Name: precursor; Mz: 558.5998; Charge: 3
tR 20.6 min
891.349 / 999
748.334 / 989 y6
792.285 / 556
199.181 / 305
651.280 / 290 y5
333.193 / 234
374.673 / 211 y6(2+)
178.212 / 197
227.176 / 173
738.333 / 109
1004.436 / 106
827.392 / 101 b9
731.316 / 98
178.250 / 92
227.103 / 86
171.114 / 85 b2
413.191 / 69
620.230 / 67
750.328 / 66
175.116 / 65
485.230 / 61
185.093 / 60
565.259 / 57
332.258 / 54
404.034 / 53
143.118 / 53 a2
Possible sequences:
#1 AVANESPSAVPSMEER: 0.90
PTMs: none | Calculated mass: 1672.7726 Da | Mass error: +2.9 ppm | Explained intensity: 33% | Bonds covered: 4 of 15 | Cleavage: one end was not made by the enzyme | Order not fixed by the main ion series: A1-V2, A3-A9, S12-R16

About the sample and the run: The sample under study is from Pyropia haitanensis. Sample conditions: material: thalli; treatment: hydrated (control). Proteolytic enzyme: trypsin. Acquisition details: instrument Orbitrap Fusion Lumos, fragmentation HCD.